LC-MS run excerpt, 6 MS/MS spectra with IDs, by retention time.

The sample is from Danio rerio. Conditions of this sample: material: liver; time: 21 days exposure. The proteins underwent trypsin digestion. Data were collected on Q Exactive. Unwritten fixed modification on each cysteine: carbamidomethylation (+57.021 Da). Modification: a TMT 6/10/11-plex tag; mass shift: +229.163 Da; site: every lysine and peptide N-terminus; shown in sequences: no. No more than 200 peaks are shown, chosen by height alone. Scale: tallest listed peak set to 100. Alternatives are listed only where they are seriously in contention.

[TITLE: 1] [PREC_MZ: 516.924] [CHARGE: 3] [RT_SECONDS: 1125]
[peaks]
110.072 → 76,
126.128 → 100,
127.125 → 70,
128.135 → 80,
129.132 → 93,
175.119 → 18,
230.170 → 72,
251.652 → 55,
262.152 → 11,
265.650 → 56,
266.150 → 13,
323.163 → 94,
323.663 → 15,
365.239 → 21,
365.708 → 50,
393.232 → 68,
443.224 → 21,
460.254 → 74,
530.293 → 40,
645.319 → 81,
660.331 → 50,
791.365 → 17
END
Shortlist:
1. YHDIMAEPTSR: 99%
Fragment annotation:
mz,ion
175.119,y1
262.152,y2
460.254,y4
660.331,y6
791.365,y7
393.232,b1
530.293,b2
265.650,b2(2+)
645.319,b3
323.163,b3(2+)
443.224,y4-NH3
365.239,a1
110.072,Imm-H
230.170,intact tag
126.128,reporter
127.125,reporter
128.135,reporter
129.132,reporter
266.150,b2(2+) iso1
323.663,b3(2+) iso1

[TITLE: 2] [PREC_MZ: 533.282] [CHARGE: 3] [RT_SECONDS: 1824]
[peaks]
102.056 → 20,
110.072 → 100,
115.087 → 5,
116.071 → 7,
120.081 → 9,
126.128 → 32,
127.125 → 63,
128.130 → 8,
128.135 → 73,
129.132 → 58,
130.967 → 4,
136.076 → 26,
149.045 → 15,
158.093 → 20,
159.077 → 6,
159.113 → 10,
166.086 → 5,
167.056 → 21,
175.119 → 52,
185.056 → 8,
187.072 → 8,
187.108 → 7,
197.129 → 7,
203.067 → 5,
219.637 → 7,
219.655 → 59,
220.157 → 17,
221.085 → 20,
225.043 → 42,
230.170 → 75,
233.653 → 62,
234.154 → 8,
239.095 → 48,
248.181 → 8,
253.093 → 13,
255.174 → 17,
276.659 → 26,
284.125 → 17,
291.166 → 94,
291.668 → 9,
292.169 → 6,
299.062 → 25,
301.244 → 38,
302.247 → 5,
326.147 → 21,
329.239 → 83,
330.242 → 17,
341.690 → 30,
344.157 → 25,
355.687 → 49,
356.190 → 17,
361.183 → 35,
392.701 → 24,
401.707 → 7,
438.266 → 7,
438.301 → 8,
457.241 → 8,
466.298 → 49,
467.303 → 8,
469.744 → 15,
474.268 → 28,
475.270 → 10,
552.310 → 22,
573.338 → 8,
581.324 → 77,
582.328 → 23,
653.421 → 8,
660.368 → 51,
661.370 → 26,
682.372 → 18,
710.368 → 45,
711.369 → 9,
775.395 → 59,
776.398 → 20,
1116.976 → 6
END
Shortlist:
1. VHDEIDSVIGER: 99%
Fragment annotation:
mz,ion
175.119,y1
361.183,y3
474.268,y4
573.338,y5
660.368,y6
775.395,y7
329.239,b1
466.298,b2
233.653,b2(2+)
581.324,b3
291.166,b3(2+)
710.368,b4
355.687,b4(2+)
469.744,b6(2+)
158.093,y1-NH3
344.157,y3-NH3
457.241,y4-NH3
301.244,a1
438.301,a2
682.372,a4
159.077,GE-CO internal
159.113,SV-CO internal
185.056,DS-H2O internal
187.072,GE internal
187.108,SV internal
203.067,DS internal
253.093,HD internal
102.056,Imm-E
110.072,Imm-H
230.170,intact tag
126.128,reporter
127.125,reporter
128.130,reporter
128.135,reporter
129.132,reporter
234.154,b2(2+) iso1
291.668,b3(2+) iso1
292.169,b3(2+) iso2
302.247,a1 iso1
330.242,b1 iso1
356.190,b4(2+) iso1
467.303,b2 iso1
475.270,y4 iso1
582.328,b3 iso1
661.370,y6 iso1
711.369,b4 iso1
776.398,y7 iso1

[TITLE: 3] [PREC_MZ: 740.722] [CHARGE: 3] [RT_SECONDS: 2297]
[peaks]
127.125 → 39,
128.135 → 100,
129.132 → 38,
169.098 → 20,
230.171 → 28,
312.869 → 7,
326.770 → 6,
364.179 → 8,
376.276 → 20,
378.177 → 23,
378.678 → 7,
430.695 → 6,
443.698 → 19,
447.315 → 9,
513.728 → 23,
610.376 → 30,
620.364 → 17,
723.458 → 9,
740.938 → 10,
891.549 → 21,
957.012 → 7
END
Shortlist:
1. HNNCMASALTPAIYAK: 90%
Fragment annotation:
mz,ion
376.276,y1
447.315,y2
610.376,y3
723.458,y4
891.549,y6
378.177,b4(2+)
443.698,b5(2+)
513.728,b7-H2O(2+)
169.098,PA internal
230.171,intact tag
127.125,reporter
128.135,reporter
129.132,reporter
378.678,b4(2+) iso1

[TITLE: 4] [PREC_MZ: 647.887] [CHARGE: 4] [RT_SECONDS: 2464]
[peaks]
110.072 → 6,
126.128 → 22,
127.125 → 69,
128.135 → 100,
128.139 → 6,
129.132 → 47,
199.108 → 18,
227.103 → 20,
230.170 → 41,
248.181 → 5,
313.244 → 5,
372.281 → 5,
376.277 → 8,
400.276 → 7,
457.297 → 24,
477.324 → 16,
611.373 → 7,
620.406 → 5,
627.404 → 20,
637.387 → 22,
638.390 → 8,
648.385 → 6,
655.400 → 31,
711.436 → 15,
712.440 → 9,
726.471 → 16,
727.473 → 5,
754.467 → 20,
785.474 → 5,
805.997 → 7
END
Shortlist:
1. GLGPTVPELGAEGLKPHTK: 90%
Fragment annotation:
mz,ion
376.277,y1
477.324,y2
711.436,y4
400.276,b2
457.297,b3
655.400,b5
754.467,b6
637.387,b5-H2O
372.281,a2
627.404,a5
726.471,a6
199.108,PT internal
227.103,PE internal
110.072,Imm-H
230.170,intact tag
126.128,reporter
127.125,reporter
128.135,reporter
128.139,reporter
129.132,reporter
638.390,b5-H2O iso1
712.440,y4 iso1
727.473,a6 iso1

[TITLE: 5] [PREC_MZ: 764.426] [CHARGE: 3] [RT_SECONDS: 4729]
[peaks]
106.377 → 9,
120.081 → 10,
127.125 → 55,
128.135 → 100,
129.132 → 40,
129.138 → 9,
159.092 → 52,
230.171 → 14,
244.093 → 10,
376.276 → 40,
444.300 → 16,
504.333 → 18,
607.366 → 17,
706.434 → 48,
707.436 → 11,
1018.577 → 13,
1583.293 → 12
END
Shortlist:
1. TLYVPSGALWGGQDIQK: 90%
Fragment annotation:
mz,ion
376.276,y1
504.333,y2
444.300,b2
607.366,b3
706.434,b4
1018.577,b8
244.093,QD internal
159.092,Imm-W
230.171,intact tag
127.125,reporter
128.135,reporter
129.132,reporter
129.138,reporter
707.436,b4 iso1

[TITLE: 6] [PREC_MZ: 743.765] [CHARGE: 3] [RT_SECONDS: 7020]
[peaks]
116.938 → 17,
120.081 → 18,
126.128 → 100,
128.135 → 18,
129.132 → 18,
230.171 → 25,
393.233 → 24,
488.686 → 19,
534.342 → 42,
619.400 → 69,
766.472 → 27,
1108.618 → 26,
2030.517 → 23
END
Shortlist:
1. YILFVQDYPLTITGK: 90%
Fragment annotation:
mz,ion
534.342,y3
393.233,b1
619.400,b3
766.472,b4
1108.618,b7
120.081,Imm-F
230.171,intact tag
126.128,reporter
128.135,reporter
129.132,reporter